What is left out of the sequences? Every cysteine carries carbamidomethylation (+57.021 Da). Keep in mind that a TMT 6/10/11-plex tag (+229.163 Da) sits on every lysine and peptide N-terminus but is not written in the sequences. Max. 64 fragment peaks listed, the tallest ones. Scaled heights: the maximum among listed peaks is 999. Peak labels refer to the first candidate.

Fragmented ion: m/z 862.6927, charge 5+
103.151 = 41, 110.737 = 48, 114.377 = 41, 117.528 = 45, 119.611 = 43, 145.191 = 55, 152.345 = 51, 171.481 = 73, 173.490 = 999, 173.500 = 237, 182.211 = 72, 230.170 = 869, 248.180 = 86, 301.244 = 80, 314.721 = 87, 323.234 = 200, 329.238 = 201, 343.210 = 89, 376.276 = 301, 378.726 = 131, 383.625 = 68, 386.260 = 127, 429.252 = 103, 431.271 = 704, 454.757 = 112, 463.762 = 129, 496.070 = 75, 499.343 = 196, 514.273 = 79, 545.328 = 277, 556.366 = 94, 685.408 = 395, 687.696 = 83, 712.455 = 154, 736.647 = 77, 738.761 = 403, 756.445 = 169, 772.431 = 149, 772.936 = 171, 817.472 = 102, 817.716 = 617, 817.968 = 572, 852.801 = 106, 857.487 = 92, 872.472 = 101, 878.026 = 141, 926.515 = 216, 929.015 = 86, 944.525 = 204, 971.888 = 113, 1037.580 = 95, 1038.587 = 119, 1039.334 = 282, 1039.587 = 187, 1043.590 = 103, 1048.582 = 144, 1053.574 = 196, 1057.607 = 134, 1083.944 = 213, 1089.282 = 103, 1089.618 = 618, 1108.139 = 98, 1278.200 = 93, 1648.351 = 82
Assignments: 376.28 y1 +K, 323.23 y3(2+) +LR, 431.27 y5(2+) +SE, 545.33 y7(2+) +LD, 772.43 y11(2+), 872.47 y13(2+) +EA, 929.02 y14(2+) +L, 738.76 y15(3+) +K, 1278.20 y18(2+) +PED, 1089.62 y23(3+), 329.24 b1 +V, 386.26 b2 +G, 499.34 b3 +L, 556.37 b4 +G, 685.41 b5 +E, 756.45 b6 +A, 857.49 b7 +T, 944.53 b8 +S, 1043.59 b9 +V, 878.03 b14(2+), 1048.58 b17(2+) +PED, 314.72 y3-17(2+), 926.52 b8-18, 1039.59 b17-18(2+), 301.24 a1, 712.46 internal-PGTVK, 230.17 cleaved tag, 772.94 y11(2+)+i
Sequences that fit:
1. VGLGEATSVPGTVKPEDKLEAPELDLDSELRK (confidence 99%)
Bonds covered: 18 of 31 | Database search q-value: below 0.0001 | Residues whose order the peaks leave open: P10-K14, P15-D17, E20-A21, P22-D25, L26-D27, S28-E29, L30-R31

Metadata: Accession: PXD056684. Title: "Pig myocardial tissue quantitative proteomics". Species sampled: Sus scrofa domesticus. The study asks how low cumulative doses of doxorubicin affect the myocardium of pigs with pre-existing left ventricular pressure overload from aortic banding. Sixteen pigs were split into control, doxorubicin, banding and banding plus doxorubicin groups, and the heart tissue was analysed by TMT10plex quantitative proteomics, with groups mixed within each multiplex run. The sample: strain: Large White; material: myocardial tissue. The proteins had been digested by trypsin. Note that the data were acquired on Orbitrap Fusion with HCD fragmentation.